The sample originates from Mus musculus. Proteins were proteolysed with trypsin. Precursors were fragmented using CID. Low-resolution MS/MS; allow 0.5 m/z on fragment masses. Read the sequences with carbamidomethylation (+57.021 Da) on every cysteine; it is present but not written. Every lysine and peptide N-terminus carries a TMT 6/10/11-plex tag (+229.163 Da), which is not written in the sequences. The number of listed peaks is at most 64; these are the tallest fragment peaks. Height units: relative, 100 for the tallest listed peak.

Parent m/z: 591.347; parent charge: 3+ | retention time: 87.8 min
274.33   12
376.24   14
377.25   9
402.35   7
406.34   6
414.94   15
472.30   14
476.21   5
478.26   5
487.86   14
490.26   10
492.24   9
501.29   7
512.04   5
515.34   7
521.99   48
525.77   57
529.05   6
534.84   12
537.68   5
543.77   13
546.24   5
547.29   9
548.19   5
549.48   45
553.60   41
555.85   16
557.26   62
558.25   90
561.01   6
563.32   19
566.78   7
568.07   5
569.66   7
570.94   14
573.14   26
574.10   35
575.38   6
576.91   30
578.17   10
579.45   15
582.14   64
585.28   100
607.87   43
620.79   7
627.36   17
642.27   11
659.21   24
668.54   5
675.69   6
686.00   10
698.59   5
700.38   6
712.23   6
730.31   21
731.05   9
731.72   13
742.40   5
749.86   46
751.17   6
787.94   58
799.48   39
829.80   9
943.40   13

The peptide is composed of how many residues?
The peptide has 14 residues.

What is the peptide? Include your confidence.
TVVLWDVATGQVVR
Confidence: confident, 99%
Lower-ranked matches: none

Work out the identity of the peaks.
- 274.33: y2
- 402.35: a2
- 414.94: b5 2+ or y8 2+
- 521.99: b7 2+
- 557.26: b8 2+
- 558.25: y5
- 585.28: p-H2O 3+
- 607.87: b9 2+
- 627.36: b10-H2O 2+
- 642.27: b4 or y6-NH3
- 659.21: y6
- 700.38: b11 2+
- 730.31: y7
- 749.86: b12 2+
- 799.48: b13 2+
- 943.40: b6